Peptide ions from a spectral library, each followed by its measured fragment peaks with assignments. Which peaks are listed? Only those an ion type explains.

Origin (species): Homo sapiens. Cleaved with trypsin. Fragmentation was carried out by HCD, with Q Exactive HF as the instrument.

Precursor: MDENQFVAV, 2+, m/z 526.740
<pre>
	101.072 / 7 imm. Q
	104.053 / 8 imm. M
	118.087 / 82 y1
	120.081 / 100 imm. F
	171.113 / 7 y2-H2O
	189.123 / 78 y2
	217.081 / 5 internal DE-CO
	219.149 / 9 internal FV-CO
	226.082 / 8 internal EN-H2O
	243.109 / 19 internal NQ
	244.093 / 5 internal EN
	245.077 / 9 internal DE
	247.075 / 6 b2
	247.145 / 5 internal FV
	359.120 / 7 internal DEN
	376.116 / 6 b3
	390.178 / 6 internal NQF
	487.178 / 5 internal DENQ
	490.159 / 6 b4
	601.193 / 8 b5-NH3
	618.218 / 30 b5
	748.258 / 5 b6-NH3
	765.287 / 18 b6
</pre>
Reliability: confident

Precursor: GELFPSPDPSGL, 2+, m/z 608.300
<pre>
	120.081 / 100 imm. F
	132.103 / 16 y1
	157.097 / 11 internal PS-CO
	185.092 / 26 internal PS
	187.072 / 89 b2
	213.087 / 19 internal PD
	300.156 / 50 b3
	373.208 / 81 y4
	397.172 / 46 internal PSPD
	585.290 / 22 y6
	672.322 / 17 y7
	769.367 / 15 y8
</pre>
Reliability: confident